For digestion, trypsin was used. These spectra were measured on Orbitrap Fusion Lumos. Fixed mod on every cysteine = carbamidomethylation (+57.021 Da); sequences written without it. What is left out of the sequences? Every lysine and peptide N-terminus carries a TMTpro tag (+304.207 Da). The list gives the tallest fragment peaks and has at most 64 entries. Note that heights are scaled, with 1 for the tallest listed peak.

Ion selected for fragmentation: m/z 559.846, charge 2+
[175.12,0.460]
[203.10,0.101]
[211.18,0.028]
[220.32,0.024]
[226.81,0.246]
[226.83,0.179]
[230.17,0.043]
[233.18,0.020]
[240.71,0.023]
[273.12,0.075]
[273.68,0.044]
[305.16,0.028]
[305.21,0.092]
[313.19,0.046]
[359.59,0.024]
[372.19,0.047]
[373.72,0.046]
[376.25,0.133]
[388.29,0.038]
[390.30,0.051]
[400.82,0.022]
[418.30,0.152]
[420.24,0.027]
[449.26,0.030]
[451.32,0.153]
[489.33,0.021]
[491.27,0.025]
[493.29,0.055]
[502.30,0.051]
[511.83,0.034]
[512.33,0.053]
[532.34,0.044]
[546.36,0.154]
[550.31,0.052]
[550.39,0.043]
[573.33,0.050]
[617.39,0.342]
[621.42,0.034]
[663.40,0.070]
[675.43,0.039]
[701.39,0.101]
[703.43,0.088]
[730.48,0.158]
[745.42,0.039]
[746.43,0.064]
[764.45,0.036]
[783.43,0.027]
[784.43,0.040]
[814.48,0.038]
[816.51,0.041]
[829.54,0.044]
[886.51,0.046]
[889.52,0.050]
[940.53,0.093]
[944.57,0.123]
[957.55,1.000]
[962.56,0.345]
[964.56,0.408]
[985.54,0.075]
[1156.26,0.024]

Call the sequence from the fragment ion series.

The neutral mass calculated from the precursor m/z 559.846 and charge 2+ is 1117.677 Da.

Here is the y series, read from the C-terminus and starting from water plus a proton (19.018):
y1 175.12: +156.10 = R
y? 502.30: +327.18 = a stretch that the mass alone does not identify
y? 573.33: +71.03 = A
y? 701.39: +128.06 = Q
End of the y ladder to MH+: 417.29 = L/I with the terminal +304.21

The b series goes from the N-terminus, and its starting value is a proton (1.007):
b1 418.30: +417.29 = L/I with the terminal +304.21
b2 546.36: +128.06 = Q
b3 617.39: +71.03 = A
b4 730.48: +113.09 = L/I
b5 829.54: +99.06 = V
b6 944.57: +115.03 = D
Mass difference, last b ion to MH+ minus H2O: 156.10 = R

We match the spectrum to IQAIVDR, calculated mass 1117.678 Da. The steps do not tell L from I, so the letters chosen there are not shown by the ladders.

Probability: 0.99
What each peak is: 175.12 is y1, 617.39 is b3, 730.48 is b4, 546.36 is b2, 418.30 is b1, 944.57 is b6, 701.39 is y6, 305.21 is cleaved tag, 273.12 is y2-NH3, 390.30 is a1, 502.30 is y4, 573.33 is y5, 372.19 is y3-NH3, 313.19 is int QAI, 829.54 is b5